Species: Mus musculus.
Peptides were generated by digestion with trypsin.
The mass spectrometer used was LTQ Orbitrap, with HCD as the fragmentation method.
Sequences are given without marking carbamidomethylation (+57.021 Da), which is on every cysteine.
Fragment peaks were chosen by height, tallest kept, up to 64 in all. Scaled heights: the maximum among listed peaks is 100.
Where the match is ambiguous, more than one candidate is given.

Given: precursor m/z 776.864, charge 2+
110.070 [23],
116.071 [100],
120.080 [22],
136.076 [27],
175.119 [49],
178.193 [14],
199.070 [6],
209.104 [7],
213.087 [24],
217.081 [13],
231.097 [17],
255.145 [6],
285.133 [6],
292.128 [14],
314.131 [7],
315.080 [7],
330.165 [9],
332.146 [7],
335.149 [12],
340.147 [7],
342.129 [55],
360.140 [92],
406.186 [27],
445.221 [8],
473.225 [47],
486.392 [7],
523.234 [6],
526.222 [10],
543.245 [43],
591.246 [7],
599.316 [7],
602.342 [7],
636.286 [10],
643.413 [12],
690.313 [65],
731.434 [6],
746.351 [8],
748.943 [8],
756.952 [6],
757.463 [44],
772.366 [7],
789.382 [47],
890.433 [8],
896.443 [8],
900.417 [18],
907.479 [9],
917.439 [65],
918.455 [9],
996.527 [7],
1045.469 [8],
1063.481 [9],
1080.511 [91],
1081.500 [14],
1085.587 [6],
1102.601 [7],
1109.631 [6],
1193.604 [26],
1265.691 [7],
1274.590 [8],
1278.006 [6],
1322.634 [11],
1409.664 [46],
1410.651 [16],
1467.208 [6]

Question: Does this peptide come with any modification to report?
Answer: Yes. Mods: dimethylation on the N-terminus.

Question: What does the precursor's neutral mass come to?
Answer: The m/z less the proton mass (1.00728), all multiplied by 2, is 1551.713 Da.

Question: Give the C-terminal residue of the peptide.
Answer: Arginine (R).

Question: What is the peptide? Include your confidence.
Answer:
  [+28.0313]-DSELYQVFHACR	highly likely

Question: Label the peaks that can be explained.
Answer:
immonium H: 110.070
a1: 116.071
immonium F: 120.080
immonium Y: 136.076
y1: 175.119
int SE-H2O: 199.070
int HA: 209.104
b2-H2O: 213.087
int SE: 217.081
b2: 231.097
int FH: 285.133
int YQ: 292.128
int SEL: 330.165
a3: 332.146
y2: 335.149
b3-H2O: 342.129
b3: 360.140
y3: 406.186
b4: 473.225
y4-NH3: 526.222
y4: 543.245
b5: 636.286
y5: 690.313
y6: 789.382
y7-NH3: 900.417
y7: 917.439
y8-NH3: 1063.481
y8: 1080.511
y10: 1322.634
y11: 1409.664